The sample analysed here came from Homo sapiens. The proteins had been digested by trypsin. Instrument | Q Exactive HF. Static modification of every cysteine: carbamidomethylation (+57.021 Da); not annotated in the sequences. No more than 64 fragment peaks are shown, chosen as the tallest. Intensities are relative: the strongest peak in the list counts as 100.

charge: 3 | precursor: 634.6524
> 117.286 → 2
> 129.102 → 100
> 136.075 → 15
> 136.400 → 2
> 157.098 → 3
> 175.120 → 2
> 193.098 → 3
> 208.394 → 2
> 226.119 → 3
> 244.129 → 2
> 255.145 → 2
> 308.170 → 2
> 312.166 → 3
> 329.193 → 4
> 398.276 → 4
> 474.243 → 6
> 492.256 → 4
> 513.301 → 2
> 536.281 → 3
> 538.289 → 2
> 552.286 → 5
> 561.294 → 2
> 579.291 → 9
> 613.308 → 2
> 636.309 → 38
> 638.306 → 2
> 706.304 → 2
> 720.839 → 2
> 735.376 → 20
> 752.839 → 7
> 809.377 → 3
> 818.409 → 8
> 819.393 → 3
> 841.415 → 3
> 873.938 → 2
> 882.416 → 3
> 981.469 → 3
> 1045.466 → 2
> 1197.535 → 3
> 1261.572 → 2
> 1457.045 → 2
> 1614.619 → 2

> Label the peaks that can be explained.
- a2, 129.10
- y6, 636.31
- y7, 735.38
- Imm-Y, 136.08
- y5, 579.29
- y13^2+, 752.84
- y4-18, 474.24
- y3, 329.19
- y4, 492.26
- b4, 398.28
- y14^2+, 809.38
- y3-17, 312.17
- y8, 882.42
- b2, 157.10
- y13-64^2+, 720.84
- b5, 513.30
- y1, 175.12
- y2-17, 255.15
- y11, 1261.57
- y9, 1045.47
- DK internal, 244.13

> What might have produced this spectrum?
GVKIDKTDYM(ox)VGSYGPR
P(correct): 99%
Next best: -